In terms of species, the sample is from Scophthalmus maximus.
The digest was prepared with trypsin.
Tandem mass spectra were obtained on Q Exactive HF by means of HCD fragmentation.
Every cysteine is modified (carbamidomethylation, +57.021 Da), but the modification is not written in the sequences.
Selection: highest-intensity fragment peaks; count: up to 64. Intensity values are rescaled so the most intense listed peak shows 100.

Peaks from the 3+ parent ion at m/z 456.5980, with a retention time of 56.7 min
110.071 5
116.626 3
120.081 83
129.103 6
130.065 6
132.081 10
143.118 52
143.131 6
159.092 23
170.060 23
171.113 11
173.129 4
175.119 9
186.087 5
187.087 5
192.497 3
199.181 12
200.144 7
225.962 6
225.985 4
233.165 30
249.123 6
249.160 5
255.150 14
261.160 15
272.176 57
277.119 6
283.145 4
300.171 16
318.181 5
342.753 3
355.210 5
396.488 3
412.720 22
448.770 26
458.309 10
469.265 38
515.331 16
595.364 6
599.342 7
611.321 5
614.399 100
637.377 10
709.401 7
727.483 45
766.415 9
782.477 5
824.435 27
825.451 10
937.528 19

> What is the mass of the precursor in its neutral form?
M = (m/z − 1.00728) × 3 = 1366.772 Da.

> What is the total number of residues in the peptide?
12 residues in total.

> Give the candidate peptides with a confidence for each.
GLFIIDNHGILR
Conf.: 0.99
Close rivals: -

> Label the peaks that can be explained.
110.071 -> imm. H, 120.081 -> imm. F, 143.118 -> a2, 171.113 -> b2, 175.119 -> y1, 300.171 -> b3-18, 318.181 -> b3, 355.210 -> y6^2+, 412.720 -> y7^2+, 458.309 -> y4, 469.265 -> y8^2+, 595.364 -> y5, 599.342 -> y10^2+, 709.401 -> y6, 824.435 -> y7, 937.528 -> y8

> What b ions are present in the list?
b2 and b3.